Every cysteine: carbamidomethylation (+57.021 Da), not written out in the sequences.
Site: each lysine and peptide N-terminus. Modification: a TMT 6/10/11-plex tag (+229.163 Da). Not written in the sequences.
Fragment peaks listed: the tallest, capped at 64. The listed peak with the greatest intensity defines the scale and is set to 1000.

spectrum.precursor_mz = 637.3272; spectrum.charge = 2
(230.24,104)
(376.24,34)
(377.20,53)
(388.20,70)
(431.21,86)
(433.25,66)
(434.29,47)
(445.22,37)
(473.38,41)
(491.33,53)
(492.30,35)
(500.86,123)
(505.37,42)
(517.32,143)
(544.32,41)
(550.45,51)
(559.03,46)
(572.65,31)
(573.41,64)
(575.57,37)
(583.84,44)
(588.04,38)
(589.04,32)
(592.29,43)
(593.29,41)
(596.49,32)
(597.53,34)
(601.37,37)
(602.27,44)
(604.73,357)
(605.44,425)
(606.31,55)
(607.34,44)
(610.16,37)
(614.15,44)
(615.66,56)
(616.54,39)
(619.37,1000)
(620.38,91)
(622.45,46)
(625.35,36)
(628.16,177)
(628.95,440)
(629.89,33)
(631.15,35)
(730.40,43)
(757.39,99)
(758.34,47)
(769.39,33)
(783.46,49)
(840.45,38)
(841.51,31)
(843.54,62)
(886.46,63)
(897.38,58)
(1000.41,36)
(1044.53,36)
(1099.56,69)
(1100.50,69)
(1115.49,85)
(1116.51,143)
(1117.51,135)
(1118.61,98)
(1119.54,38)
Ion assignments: 517.32: y4; 500.86: b6^2+; 757.39: b4; 388.20: y3; 1099.56: b7; 886.46: b5; 897.38: y7; 377.20: b1; 491.33: b2; 783.46: y6; 758.34: b4 13C; 473.38: b2-H2O; 1000.41: b6
Assignment: FNHEENVR
ID confidence: 0.99
Alternatives: none found
Modifications: only the fixed ones
Explained intensity: 16%
Backbone bonds with an ion: 6 of 7
Source protein: Sprouty-related, EVH1 domain-containing protein 1 (SPRED1, Q7Z699)
Taxon: Homo sapiens

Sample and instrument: Sample species: Homo sapiens. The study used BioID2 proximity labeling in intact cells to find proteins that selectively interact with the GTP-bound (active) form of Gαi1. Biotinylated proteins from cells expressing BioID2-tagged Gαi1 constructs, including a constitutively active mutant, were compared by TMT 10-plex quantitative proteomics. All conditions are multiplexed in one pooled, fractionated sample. Proteolysis was carried out with trypsin. Fragmentation was carried out by CID, with Orbitrap Fusion as the instrument. Low-resolution MS/MS; allow 0.5 m/z on fragment masses.